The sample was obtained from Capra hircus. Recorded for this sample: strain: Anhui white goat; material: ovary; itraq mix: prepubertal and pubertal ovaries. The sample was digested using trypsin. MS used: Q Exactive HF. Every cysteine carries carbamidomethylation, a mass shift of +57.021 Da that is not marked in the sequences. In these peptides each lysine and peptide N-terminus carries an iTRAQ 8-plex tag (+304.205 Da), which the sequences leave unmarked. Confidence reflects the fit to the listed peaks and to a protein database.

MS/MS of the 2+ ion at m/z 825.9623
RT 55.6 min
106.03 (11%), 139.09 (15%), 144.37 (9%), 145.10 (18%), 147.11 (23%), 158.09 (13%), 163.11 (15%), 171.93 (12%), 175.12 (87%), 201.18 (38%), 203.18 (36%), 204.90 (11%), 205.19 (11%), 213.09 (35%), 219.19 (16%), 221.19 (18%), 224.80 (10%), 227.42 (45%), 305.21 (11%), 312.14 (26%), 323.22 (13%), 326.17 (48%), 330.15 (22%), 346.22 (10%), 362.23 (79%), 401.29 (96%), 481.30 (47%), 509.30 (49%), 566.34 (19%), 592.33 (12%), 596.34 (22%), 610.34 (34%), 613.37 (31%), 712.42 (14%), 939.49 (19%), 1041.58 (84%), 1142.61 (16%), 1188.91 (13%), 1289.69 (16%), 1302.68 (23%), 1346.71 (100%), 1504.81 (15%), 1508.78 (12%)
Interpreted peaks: y1 +R at 175.12 | y3 +LL at 401.29 | y5 +PD at 613.37 | y6 +V at 712.42 | y9 +PMT at 1041.58 | y10 +T at 1142.61 | y11 +F at 1289.69 | b1 +G at 362.23 | b2 +F at 509.30 | b3 +T at 610.34 | b6 +PMT at 939.49 | y1-NH3 at 158.09 | y5-NH3 at 596.34 | b3-H2O at 592.33 | a2 at 481.30 | int. PD at 213.09 | int. TPM-H2O at 312.14 | int. PDL at 326.17 | int. TPM at 330.15
Proposed peptides:
* GFTPMTVPDLLR (confidence 99%)
Elemental formula: C68[13C]7H123N18[15N]O20S; Theoretical neutral mass: 1649.9118 Da; Precursor mass error: -1.0 ppm; Explained intensity: 60%; Measured neutral mass: 1649.910 Da; Order taken from the database: P4-T6, P8-D9